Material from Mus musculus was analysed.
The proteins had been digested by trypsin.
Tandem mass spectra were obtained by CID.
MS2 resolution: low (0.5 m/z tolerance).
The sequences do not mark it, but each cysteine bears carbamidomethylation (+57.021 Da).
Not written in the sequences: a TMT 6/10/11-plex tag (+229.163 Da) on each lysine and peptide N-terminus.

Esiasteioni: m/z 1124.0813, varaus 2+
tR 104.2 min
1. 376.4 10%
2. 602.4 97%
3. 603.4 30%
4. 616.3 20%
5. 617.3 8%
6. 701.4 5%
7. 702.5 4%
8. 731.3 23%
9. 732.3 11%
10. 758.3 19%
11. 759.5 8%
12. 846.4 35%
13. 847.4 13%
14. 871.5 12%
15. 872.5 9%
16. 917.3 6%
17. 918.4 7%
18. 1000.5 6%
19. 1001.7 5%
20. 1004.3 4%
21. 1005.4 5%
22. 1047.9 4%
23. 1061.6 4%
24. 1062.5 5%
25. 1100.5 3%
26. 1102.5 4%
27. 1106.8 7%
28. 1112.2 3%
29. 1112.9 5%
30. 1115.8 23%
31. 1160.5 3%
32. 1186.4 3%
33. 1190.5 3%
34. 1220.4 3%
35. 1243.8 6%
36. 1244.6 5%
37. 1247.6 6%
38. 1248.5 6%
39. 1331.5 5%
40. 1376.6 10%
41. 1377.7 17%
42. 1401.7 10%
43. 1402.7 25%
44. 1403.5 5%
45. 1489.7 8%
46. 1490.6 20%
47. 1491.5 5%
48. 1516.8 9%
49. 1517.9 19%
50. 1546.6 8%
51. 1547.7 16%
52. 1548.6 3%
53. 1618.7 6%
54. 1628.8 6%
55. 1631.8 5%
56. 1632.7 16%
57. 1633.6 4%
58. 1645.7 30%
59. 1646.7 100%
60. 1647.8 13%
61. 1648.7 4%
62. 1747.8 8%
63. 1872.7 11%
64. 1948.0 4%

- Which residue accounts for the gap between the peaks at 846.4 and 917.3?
  The spacing of 70.9 matches alanine (A), whose residue mass is 71.0.

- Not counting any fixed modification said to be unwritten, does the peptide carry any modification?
  Negative.

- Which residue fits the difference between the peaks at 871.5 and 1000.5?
  Subtraction gives 129.0, which matches the residue mass of glutamate (E) (129.0).

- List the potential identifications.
  ATVDDDASGWELGVPEK - firm

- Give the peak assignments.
  376.4: y1
602.4: y3
701.4: y4
758.3: y5
871.5: y6
1000.5: y7
1243.8: y9
1401.7: y11
1516.8: y12
1631.8: y13
616.3: b4
731.3: b5
846.4: b6
917.3: b7
1004.3: b8
1061.6: b9
1247.6: b10
1376.6: b11
1489.7: b12
1546.6: b13
1645.7: b14
603.4: y3 13C
617.3: b4 13C
732.3: b5 13C
759.5: y5 13C
847.4: b6 13C
1244.6: y9 13C

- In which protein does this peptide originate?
  N-alpha-acetyltransferase 35, NatC auxiliary subunit (Naa35, Q6PHQ8), residues 5 to 21 (other genes whose proteins hold it: 1).